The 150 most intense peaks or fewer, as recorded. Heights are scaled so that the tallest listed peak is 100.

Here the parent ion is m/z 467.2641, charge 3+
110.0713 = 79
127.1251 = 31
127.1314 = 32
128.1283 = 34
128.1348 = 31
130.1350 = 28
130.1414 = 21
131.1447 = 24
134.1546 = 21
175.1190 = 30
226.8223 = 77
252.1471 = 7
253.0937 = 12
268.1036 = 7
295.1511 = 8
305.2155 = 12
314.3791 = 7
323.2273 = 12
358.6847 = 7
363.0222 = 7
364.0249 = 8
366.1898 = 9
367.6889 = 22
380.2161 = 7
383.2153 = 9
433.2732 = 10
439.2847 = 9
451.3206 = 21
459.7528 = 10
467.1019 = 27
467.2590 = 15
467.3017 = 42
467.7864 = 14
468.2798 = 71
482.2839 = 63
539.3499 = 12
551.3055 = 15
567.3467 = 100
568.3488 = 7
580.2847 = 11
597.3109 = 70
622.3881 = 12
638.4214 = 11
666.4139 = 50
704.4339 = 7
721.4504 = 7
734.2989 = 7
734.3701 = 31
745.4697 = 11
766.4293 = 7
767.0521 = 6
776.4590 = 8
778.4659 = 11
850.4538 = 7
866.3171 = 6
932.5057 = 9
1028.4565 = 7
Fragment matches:
m/z 567.35: b2
m/z 110.07: immonium H
m/z 597.31: y5
m/z 482.28: y4
m/z 666.41: b3
m/z 128.13: reporter ion
m/z 127.13: reporter ion
m/z 127.13: reporter ion
m/z 734.37: y6
m/z 128.13: reporter ion
m/z 175.12: y1
m/z 130.14: reporter ion
m/z 131.14: reporter ion
m/z 367.69: y6++
m/z 130.14: reporter ion
m/z 134.15: reporter ion
m/z 305.22: whole tag
m/z 539.35: a2
m/z 253.09: int. HN[+0.9840]
m/z 580.28: y5-NH3
m/z 638.42: a3
m/z 459.75: b5++
m/z 383.22: y3
m/z 366.19: y3-NH3
m/z 932.51: y8
m/z 295.15: y2-NH3
m/z 568.35: b2 13C
Assignment: [+304.2071]-YVVHN[+0.9840]VAHR
Estimated probability: 0.99
Modifications: a TMTpro tag on the N-terminus and deamidation on N5
Monoisotopic mass: 1398.7693 Da
Error: +0.9 ppm
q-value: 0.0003

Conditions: The digest was prepared with trypsin. What were the spectra measured on? Orbitrap Fusion Lumos.